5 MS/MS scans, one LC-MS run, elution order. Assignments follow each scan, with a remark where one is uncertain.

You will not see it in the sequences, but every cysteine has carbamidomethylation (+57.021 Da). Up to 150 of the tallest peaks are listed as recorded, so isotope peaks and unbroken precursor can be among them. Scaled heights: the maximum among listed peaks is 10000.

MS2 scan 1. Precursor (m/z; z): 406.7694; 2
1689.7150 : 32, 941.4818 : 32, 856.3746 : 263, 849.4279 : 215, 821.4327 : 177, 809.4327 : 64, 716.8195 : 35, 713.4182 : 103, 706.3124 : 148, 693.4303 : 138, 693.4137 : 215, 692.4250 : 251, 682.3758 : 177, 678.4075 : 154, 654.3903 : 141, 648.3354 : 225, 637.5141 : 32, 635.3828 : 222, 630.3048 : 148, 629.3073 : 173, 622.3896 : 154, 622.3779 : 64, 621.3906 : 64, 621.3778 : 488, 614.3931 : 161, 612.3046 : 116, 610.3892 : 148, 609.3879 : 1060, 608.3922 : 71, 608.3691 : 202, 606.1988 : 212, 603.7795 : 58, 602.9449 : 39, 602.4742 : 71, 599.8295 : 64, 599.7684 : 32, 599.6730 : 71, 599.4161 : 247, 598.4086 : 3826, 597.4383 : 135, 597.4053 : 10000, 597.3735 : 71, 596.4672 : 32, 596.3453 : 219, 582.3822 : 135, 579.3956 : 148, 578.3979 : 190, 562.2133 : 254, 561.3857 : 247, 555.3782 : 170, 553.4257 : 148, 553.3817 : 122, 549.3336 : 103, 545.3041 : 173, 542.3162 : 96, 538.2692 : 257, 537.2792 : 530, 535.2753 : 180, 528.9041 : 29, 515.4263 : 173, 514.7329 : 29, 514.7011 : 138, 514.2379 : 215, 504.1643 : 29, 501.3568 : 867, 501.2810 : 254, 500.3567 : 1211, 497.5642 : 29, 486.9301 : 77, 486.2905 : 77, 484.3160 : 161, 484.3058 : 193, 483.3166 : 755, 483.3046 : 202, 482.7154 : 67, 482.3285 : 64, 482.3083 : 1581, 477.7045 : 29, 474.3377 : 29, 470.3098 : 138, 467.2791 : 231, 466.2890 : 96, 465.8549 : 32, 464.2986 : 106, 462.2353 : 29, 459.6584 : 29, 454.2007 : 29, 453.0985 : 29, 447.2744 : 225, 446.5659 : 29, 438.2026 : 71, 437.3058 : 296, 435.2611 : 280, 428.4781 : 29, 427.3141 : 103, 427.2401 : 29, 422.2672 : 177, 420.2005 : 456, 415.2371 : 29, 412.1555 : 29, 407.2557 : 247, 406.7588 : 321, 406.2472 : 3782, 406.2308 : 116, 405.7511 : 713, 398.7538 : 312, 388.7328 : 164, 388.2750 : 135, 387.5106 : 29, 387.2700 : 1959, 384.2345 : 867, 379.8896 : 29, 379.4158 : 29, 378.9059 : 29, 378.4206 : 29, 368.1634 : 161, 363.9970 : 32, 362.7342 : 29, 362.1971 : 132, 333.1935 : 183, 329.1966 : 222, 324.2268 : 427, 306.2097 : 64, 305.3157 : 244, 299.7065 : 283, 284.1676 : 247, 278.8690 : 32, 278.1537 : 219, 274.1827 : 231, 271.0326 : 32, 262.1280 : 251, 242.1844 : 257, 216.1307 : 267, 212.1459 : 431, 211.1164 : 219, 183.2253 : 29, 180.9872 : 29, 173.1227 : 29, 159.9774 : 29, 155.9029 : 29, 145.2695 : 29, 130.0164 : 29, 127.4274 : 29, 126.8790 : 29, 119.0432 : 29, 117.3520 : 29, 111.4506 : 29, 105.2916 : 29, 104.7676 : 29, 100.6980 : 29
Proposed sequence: SKPILVR, probability 75%
Peak identities:
| m/z | ion |
|---|---|
| 274.1827 | y2 |
| 387.2700 | y3 |
| 500.3567 | y4 |
| 597.4053 | y5 |
| 216.1307 | b2 |
| 621.3906 | b6-NH3 |
| 324.2268 | PIL internal |
| 388.2750 | y3 13C |
| 598.4086 | y5 13C |
| 599.4161 | y5 13C2 |

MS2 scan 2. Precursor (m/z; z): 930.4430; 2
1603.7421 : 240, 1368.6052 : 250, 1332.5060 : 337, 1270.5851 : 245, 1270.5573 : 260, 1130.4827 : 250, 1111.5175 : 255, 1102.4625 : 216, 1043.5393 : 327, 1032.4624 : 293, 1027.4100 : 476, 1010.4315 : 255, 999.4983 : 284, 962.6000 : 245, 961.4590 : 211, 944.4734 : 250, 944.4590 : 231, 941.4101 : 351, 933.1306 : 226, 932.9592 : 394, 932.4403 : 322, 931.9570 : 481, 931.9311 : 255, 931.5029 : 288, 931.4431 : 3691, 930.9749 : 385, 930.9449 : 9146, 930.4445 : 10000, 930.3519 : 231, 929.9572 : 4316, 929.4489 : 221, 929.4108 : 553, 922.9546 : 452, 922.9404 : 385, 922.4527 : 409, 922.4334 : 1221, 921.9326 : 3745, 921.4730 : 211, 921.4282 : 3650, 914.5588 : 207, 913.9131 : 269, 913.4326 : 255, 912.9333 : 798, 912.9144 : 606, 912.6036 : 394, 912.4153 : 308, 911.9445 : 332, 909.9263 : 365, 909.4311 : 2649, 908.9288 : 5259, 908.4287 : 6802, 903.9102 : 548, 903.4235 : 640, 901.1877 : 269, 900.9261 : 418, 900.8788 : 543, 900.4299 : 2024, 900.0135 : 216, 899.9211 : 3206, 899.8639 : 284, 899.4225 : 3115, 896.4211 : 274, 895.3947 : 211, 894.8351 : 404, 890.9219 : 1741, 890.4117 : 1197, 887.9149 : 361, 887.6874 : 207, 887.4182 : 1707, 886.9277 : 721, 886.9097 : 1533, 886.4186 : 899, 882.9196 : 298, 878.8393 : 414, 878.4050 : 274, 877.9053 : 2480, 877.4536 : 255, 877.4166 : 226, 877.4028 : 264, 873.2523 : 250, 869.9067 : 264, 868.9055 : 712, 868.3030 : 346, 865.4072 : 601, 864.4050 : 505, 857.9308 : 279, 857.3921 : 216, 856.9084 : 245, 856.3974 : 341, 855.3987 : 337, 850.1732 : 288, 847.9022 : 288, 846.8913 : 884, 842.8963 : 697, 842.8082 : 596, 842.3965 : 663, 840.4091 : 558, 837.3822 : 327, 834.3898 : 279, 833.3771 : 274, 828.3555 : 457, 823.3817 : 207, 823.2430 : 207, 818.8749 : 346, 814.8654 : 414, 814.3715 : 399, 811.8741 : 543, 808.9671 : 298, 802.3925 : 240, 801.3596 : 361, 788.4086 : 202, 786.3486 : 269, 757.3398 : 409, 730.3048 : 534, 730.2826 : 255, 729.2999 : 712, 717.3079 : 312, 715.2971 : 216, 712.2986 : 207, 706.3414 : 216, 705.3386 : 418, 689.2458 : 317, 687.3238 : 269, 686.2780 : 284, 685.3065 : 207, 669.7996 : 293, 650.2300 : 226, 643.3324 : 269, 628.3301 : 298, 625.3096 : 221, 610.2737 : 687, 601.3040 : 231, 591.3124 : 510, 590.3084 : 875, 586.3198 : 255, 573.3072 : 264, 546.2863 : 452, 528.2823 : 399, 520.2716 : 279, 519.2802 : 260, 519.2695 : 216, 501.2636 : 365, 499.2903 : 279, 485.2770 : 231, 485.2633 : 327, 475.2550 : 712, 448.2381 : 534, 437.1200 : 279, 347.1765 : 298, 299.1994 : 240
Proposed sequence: TLKGETTTEAVDAATAEK with an aluminium ion in place of three protons (+23.958 Da); the site is not settled, probability 30%
Peak identities:
| m/z | ion |
|---|---|
| 448.2381 | y4 |
| 519.2802 | y5 |
| 590.3084 | y6 |
| 729.2999 | y7 |
| 828.3555 | y8 |
| 899.4225 | y9 |
| 823.3817 | y16++ |
| 1270.5851 | b12 |
| 757.3398 | b15++ |
| 501.2636 | y5-H2O |
| 1010.4315 | y10-H2O |
| 814.3715 | y16-H2O++ |
| 944.4590 | b9-NH3 |
| 921.4282 | parent-H2O++ |
| 930.4445 | parent++ |
| 591.3124 | y6 13C |
| 730.3048 | y7 13C |
| 921.9326 | parent-H2O++ 13C |
| 922.4334 | parent-H2O++ 13C2 |
| 922.9404 | parent-H2O++ 13C3 |
| 930.9449 | parent++ 13C |
| 931.4431 | parent++ 13C2 |

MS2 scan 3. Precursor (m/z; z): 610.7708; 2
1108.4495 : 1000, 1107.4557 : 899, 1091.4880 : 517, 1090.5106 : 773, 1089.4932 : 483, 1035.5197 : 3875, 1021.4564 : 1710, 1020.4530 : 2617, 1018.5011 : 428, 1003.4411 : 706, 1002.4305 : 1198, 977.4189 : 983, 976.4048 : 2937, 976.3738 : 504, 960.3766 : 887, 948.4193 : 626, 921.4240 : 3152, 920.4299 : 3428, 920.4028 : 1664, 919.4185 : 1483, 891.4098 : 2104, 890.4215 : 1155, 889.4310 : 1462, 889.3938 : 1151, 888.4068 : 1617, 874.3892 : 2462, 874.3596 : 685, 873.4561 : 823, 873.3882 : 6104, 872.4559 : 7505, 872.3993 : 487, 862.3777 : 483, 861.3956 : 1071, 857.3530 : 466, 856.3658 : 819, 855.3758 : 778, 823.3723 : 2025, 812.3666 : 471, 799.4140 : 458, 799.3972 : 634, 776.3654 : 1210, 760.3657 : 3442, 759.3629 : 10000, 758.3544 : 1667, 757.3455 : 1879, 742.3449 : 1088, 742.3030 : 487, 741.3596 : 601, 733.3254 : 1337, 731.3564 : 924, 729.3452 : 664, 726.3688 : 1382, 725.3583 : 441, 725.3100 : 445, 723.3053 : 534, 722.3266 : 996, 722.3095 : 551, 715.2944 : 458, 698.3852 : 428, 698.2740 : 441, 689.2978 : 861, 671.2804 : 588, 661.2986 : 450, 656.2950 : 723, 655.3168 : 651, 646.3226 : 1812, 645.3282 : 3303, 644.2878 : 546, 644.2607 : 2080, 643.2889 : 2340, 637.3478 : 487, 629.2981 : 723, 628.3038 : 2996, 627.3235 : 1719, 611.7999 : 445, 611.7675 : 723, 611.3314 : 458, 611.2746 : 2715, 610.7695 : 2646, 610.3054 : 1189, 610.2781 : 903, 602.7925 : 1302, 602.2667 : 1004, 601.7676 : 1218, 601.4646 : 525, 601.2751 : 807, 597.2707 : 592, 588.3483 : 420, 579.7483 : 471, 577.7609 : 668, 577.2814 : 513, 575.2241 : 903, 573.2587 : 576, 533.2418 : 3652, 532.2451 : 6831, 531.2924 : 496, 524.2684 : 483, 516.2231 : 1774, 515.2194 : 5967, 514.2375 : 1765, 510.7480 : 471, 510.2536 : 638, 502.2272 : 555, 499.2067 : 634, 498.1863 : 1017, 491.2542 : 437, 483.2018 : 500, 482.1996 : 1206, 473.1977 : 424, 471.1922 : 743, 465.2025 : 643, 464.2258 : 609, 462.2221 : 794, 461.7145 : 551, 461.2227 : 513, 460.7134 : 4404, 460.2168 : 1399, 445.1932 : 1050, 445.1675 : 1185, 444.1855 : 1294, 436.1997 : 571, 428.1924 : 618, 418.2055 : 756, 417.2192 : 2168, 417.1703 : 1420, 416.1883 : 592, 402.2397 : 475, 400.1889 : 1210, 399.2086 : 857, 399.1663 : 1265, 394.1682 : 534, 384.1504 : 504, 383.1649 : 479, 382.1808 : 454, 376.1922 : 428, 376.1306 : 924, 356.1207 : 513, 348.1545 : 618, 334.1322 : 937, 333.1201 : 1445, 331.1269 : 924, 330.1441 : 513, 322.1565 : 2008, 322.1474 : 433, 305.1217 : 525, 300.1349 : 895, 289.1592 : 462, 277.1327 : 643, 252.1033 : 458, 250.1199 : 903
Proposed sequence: EAFN(-nh3)MIDQNR, probability 70%
Peak identities:
| m/z | ion |
|---|---|
| 289.1592 | y2 |
| 417.2192 | y3 |
| 532.2451 | y4 |
| 645.3282 | y5 |
| 776.3654 | y6 |
| 873.3882 | y7 |
| 1020.4530 | y8 |
| 1091.4880 | y9 |
| 348.1545 | b3 |
| 445.1675 | b4 |
| 689.2978 | b6 |
| 399.2086 | y3-H2O |
| 400.1889 | y3-NH3 |
| 514.2375 | y4-H2O |
| 515.2194 | y4-NH3 |
| 627.3235 | y5-H2O |
| 628.3038 | y5-NH3 |
| 855.3758 | y7-H2O |
| 856.3658 | y7-NH3 |
| 428.1924 | y7-H2O++ |
| 330.1441 | b3-H2O |
| 671.2804 | b6-H2O |
| 661.2986 | a6 |
| 601.7676 | parent-H2O++ |
| 610.7695 | parent++ |
| 376.1306 | FN(-nh3)M internal |
| 516.2231 | y4-NH3 13C |
| 602.2667 | parent-H2O++ 13C |
| 611.2746 | parent++ 13C |
| 874.3892 | y7 13C |
| 1021.4564 | y8 13C |

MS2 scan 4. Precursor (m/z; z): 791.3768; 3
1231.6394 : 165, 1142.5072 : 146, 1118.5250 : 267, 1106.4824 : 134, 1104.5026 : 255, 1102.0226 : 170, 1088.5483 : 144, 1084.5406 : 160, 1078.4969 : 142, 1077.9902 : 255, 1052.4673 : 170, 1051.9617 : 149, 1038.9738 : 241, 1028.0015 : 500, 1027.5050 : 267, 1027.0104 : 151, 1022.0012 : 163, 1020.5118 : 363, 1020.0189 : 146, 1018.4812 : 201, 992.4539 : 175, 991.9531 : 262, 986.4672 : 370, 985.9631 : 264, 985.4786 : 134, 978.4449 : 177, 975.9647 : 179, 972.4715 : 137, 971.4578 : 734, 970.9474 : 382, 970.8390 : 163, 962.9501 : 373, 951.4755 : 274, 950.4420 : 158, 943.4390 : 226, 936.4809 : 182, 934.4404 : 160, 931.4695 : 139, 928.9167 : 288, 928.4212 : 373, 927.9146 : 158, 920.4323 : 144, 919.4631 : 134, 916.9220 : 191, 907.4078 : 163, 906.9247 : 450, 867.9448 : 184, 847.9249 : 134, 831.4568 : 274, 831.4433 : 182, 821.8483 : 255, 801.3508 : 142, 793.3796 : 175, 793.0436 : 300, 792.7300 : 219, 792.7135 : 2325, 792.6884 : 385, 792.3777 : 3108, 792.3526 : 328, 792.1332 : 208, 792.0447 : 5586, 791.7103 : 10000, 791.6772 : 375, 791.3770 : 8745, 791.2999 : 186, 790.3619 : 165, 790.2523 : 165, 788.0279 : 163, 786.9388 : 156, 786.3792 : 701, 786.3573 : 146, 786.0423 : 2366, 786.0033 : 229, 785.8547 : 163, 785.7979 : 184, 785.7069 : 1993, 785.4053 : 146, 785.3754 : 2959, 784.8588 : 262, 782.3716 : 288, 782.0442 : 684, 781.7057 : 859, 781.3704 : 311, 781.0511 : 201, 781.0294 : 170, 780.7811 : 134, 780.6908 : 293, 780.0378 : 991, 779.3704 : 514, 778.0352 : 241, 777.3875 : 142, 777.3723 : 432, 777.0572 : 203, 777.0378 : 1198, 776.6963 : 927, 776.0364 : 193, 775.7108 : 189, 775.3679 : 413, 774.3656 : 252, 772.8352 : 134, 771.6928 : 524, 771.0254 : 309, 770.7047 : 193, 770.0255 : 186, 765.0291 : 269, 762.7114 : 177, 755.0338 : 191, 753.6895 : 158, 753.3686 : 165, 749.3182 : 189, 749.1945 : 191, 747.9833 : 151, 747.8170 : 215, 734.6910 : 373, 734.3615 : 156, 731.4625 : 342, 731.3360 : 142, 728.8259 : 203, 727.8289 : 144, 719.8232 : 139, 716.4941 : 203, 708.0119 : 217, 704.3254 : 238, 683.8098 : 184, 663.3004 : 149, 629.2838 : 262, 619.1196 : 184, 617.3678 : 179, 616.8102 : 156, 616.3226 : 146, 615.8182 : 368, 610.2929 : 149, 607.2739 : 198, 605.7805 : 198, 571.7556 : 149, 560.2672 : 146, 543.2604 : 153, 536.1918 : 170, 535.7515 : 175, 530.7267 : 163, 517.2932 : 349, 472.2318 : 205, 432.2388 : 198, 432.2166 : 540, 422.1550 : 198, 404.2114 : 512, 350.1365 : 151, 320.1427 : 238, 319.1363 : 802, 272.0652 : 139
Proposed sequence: NGFIQSLKDDPSQSTNVLGEAK + an aluminium ion in place of three protons (+23.958 Da) (site open), probability 40%
Peak identities:
| m/z | ion |
|---|---|
| 404.2114 | y4 |
| 517.2932 | y5 |
| 831.4568 | y8 |
| 615.8182 | y12++ |
| 906.9247 | y17++ |
| 970.9474 | y18++ |
| 1027.5050 | y19++ |
| 319.1363 | b3 |
| 432.2166 | b4 |
| 1142.5072 | b10 |
| 571.7556 | b10++ |
| 727.8289 | b13++ |
| 821.8483 | b15++ |
| 928.4212 | b17++ |
| 1077.9902 | b20++ |
| 1018.4812 | y19-H2O++ |
| 543.2604 | b5-NH3 |
| 975.9647 | b18-H2O++ |
| 1104.5026 | b21-H2O++ |
| 785.3754 | parent-H2O+++ |
| 791.3770 | parent+++ |
| 320.1427 | b3 13C |
| 616.3226 | y12++ 13C |
| 785.7069 | parent-H2O+++ 13C |
| 791.7103 | parent+++ 13C |
| 792.0447 | parent+++ 13C2 |
| 792.3777 | parent+++ 13C3 |
| 928.9167 | b17++ 13C |
| 971.4578 | y18++ 13C |
| 1028.0015 | y19++ 13C |
| 1078.4969 | b20++ 13C |

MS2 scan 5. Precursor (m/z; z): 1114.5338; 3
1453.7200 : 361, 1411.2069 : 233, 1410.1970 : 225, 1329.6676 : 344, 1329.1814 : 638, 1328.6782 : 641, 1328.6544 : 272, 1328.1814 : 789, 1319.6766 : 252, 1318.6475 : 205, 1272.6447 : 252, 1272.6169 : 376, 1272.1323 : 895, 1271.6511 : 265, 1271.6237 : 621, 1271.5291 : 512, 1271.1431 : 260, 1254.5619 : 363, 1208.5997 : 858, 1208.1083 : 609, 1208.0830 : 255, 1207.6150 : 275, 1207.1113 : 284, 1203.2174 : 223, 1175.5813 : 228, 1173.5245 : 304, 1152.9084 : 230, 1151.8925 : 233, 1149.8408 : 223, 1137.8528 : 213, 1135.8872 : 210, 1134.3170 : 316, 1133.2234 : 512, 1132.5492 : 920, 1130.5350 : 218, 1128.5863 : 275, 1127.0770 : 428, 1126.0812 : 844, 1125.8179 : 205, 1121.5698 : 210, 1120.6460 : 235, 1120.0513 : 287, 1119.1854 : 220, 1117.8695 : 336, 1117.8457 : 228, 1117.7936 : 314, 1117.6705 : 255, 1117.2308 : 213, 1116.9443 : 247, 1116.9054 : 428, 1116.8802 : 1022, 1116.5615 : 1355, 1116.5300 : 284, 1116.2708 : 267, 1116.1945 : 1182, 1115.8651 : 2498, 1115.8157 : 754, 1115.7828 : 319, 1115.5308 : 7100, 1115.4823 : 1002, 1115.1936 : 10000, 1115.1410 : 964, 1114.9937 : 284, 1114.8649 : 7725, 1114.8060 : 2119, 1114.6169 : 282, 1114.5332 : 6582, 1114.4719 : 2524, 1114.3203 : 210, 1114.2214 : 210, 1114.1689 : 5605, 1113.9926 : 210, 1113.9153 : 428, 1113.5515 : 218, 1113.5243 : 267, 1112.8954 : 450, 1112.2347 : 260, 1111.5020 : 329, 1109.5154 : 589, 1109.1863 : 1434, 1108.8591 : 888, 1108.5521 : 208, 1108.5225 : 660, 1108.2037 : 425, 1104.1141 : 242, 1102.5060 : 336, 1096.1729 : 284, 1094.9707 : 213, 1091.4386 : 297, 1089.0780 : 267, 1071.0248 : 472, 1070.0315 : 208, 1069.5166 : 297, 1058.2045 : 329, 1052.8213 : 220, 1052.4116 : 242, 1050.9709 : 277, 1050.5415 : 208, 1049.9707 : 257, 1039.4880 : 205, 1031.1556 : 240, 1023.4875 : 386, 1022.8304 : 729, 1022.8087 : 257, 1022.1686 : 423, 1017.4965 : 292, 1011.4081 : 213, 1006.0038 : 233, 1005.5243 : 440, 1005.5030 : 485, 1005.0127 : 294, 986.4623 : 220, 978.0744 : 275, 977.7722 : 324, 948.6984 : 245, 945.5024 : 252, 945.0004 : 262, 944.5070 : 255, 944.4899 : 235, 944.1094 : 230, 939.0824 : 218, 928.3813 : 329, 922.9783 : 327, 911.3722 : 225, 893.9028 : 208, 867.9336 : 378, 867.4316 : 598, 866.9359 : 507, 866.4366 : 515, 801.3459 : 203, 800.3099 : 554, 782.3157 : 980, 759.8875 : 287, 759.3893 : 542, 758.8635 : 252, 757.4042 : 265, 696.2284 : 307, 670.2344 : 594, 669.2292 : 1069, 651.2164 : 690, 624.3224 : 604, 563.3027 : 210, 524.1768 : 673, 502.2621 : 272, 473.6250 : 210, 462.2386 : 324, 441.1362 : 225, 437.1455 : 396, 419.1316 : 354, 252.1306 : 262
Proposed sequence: no confident match

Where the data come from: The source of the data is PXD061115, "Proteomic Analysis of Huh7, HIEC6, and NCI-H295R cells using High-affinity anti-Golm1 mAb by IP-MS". The biological source of the sample is Homo sapiens. Cell lysates immunoprecipitated with anti-Golm1 mAb or IgG on beads, eluted, digested for proteomics; LC-MS/MS on Bruker timsTOF. Recorded for this sample: strain: NCI-H295R; treatment: control IgG pull-down; extract: immunoprecipitation. Proteins were subjected to digestion with trypsin. Tandem mass spectra were obtained on Bruker Daltonics timsTOF series.